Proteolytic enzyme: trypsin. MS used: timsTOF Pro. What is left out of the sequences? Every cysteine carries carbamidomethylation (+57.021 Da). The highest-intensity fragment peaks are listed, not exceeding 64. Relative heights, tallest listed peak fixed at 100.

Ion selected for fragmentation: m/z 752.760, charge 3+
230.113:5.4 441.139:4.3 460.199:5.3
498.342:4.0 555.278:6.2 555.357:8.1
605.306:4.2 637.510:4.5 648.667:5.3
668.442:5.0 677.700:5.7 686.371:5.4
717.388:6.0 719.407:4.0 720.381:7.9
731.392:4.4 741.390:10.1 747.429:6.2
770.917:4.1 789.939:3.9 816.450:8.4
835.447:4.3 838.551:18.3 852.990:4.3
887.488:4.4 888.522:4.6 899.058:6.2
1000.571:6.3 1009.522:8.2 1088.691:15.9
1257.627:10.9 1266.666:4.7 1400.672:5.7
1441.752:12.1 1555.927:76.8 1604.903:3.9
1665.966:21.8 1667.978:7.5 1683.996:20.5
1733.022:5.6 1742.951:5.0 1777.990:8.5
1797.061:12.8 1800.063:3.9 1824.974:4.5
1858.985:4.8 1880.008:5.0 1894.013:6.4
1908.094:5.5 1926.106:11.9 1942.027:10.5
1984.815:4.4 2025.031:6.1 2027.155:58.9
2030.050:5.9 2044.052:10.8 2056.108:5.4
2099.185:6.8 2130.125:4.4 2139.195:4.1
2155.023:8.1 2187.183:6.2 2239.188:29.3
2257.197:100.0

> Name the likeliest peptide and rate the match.
TQTELQPEQLHLGILGPIIR
Estimated probability: 0.99

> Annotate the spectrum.
| m/z | ion |
|---|---|
| 1555.927 | y(14) |
| 2027.155 | y(18) |
| 1665.966 | y(15)-H2O |
| 1683.996 | y(15) |
| 838.551 | y(8) |
| 1088.691 | y(10) |
| 1797.061 | y(16) |
| 1926.106 | y(17) |
| 555.357 | y(5) |
| 555.278 | b(5)-H2O |
| 899.058 | y(16)²⁺ |
| 1908.094 | y(17)-H2O |
| 230.113 | b(2) |
| 460.199 | b(4) |
| 668.442 | y(6) |
| 605.306 | internal PEQLH |
| 498.342 | y(4) |